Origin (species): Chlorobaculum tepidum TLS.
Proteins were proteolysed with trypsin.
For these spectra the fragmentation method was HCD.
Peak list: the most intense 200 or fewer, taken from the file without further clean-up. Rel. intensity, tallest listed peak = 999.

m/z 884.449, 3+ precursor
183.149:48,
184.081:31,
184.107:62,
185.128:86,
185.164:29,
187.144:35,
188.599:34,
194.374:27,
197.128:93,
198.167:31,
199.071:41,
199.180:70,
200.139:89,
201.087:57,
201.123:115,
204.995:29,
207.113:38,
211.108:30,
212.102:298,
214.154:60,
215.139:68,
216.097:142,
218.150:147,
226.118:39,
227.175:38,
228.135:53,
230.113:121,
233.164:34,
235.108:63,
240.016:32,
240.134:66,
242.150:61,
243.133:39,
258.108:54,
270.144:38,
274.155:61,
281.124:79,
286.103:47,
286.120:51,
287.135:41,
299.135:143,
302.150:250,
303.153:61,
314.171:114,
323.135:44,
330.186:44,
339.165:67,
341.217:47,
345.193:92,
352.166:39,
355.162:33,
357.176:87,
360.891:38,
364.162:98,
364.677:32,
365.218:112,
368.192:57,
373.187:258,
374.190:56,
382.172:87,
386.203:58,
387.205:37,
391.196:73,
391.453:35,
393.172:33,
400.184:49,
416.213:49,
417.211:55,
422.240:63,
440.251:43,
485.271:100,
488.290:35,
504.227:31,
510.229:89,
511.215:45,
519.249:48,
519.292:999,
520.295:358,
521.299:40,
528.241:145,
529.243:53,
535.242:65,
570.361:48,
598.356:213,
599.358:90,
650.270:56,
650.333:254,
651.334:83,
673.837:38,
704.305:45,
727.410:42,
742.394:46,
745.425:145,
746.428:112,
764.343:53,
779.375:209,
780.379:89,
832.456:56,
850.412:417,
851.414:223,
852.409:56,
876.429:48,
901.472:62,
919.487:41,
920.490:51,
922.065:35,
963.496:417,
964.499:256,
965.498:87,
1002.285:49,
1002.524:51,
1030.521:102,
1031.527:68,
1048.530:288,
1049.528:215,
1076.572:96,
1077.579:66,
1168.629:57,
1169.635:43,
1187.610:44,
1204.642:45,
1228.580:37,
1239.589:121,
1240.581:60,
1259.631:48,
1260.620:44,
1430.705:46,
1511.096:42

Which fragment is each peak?
int(PN-CO) (184.107), int(IA) (185.128), int(II-CO) (199.180), y2-H2O (200.139), int(AE) (201.087), y2-NH3 (201.123), int(FS-CO) (207.113), int(PN) (212.102), int(QI-CO) (214.154), y2 (218.150), int(II) (227.175), int(QV) (228.135), int(TQ) (230.113), int(FS) (235.108), b2-H2O (240.134), int(QI) (242.150), int(EQ) (258.108), int(PNS-H2O) (281.124), int(MPG) (286.120), int(PNS) (299.135), int(PGF) (302.150), int(PGF) isotope (303.153), int(IAE) (314.171), int(EQV-H2O) (339.165), int(QVL) (341.217), int(EQV) (357.176), y3 (365.218), b3-H2O (368.192), int(PGFA) (373.187), int(PGFA) isotope (374.190), b3 (386.203), int(PNST) (400.184), y4 (422.240), b4 (485.271), int(QVLF) (488.290), y5 (519.292), y5 isotope (520.295), y5 2nd isotope (521.299), int(PNSTQ) (528.241), int(PNSTQ) isotope (529.243), a5 (570.361), b5 (598.356), b5 isotope (599.358), y6 (650.333), y6 isotope (651.334), b12 2+ (673.837), b6-H2O (727.410), b6 (745.425), b6 isotope (746.428), y7 (779.375), y7 isotope (780.379), b7 (832.456), y8 (850.412), y8 isotope (851.414), b16 2+ (901.472), b8 (919.487), y9 (963.496), y9 isotope (964.499), y9 2nd isotope (965.498), b9-H2O (1030.521), b9-H2O isotope (1031.527), b9 (1048.530), b9 isotope (1049.528), y10 (1076.572), y10 isotope (1077.579), y11-NH3 (1187.610), y11 (1204.642), b11 (1259.631)

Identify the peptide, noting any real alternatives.
KEQVLFSSEPNSTQIIAEMPGFAK (confidence 99%)

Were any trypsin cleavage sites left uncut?
1 (after K1).

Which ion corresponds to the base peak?
The annotation at m/z 519.292 is y5, which stands for the last 5 residues (PGFAK), charge 1+.